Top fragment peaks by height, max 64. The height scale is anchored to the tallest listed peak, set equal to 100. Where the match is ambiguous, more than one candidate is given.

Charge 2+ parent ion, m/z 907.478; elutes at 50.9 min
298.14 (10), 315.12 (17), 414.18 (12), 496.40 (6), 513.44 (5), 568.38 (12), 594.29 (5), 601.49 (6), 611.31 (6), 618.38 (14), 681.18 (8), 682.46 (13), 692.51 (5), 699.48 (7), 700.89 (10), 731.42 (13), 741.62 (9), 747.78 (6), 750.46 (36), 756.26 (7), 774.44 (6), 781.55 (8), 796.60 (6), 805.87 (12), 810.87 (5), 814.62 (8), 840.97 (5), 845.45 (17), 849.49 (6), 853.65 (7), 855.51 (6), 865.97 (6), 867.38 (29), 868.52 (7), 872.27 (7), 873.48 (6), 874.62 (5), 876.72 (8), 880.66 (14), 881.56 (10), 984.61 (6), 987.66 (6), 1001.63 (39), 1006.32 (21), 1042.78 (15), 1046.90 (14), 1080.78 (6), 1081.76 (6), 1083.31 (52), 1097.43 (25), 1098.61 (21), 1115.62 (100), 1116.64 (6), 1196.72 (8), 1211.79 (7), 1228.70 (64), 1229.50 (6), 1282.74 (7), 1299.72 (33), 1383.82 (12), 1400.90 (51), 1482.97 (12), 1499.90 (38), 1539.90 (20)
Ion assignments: y5 at 618.38 | y6 at 731.42 | y7 at 845.45 | y9 at 1001.63 | y10 at 1115.62 | y11 at 1228.70 | y12 at 1299.72 | y13 at 1400.90 | y13 2+ at 700.89 | y14 at 1499.90 | y14 2+ at 750.46 | y15 2+ at 814.62 | b2 at 315.12 | b3 at 414.18 | b6 at 699.48 | b11 at 1196.72 | b14 at 1539.90 | y9-NH3 at 984.61 | y11-NH3 at 1211.79 | y13-NH3 at 1383.82 | y14-H2O 2+ at 741.62 | b2-NH3 at 298.14 | b5-H2O at 568.38 | b6-NH3 at 682.46 | y10 13C at 1116.64 | y11 13C at 1229.50
Best candidate: WQVTAINVGNINNDKK, firm
Modified residues: none; Matched intensity: 59%; Bond coverage: 11 of 15; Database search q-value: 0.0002; Measured neutral mass: 1812.941 Da; Residues whose order the peaks leave open: V8-G9, N12-D14

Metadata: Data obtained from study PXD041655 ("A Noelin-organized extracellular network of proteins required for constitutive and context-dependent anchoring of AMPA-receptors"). Organisms in this study: Mus musculus and Rattus norvegicus. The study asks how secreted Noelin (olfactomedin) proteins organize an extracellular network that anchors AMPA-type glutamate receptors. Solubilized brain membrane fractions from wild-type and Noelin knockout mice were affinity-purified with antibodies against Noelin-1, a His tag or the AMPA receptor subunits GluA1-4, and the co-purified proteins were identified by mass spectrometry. Proteins were digested with trypsin. Peptides were fragmented with CID. MS2 resolution: low (0.5 m/z tolerance).